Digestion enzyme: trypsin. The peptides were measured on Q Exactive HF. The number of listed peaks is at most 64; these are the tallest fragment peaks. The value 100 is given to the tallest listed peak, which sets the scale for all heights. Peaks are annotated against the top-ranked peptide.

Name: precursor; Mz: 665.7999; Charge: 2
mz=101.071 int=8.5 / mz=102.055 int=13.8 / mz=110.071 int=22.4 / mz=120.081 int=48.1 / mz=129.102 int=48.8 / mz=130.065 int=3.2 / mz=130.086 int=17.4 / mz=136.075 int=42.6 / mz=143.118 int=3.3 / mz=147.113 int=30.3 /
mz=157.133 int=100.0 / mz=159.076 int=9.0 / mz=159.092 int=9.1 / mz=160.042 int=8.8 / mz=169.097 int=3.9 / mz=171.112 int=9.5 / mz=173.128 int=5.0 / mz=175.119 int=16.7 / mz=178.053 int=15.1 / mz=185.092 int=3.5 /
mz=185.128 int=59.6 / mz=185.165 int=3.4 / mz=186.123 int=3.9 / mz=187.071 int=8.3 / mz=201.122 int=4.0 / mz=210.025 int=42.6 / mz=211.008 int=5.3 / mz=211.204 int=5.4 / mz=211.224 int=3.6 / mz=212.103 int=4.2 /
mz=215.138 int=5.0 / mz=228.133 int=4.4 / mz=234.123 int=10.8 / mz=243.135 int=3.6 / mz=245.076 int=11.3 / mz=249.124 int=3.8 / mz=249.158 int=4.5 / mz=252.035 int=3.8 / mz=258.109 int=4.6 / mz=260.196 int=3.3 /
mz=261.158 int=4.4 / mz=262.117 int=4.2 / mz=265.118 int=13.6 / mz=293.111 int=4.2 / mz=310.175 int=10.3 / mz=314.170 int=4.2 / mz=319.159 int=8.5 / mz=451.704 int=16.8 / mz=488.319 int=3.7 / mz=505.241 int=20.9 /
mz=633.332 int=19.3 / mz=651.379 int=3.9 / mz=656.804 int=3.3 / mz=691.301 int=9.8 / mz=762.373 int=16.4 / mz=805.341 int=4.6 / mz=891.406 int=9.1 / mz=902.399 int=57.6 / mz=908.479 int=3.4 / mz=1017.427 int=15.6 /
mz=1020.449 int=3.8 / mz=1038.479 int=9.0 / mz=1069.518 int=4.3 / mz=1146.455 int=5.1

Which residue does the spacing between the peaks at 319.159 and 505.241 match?
The separation is 186.082, consistent with tryptophan (W) at residue mass 186.079.

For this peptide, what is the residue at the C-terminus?
K (lysine).

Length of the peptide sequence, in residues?
Number of residues: 12.

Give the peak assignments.
ion	m/z
immonium E	102.055
y1-H2O	129.102
y1-NH3	130.086
y1	147.113
a2	157.133
int. GE-CO	159.076
immonium W	159.092
b2	185.128
int. GE	187.071
int. PN	212.103
int. LE-CO	215.138
int. LE	243.135
int. ED	245.076
b3	314.170
y3	319.159
y8++	451.704
y4	505.241
y6	691.301
y7	805.341
y8	902.399
y9	1017.427
y10	1146.455

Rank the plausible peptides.
ALEDPNGEWGDK, 0.99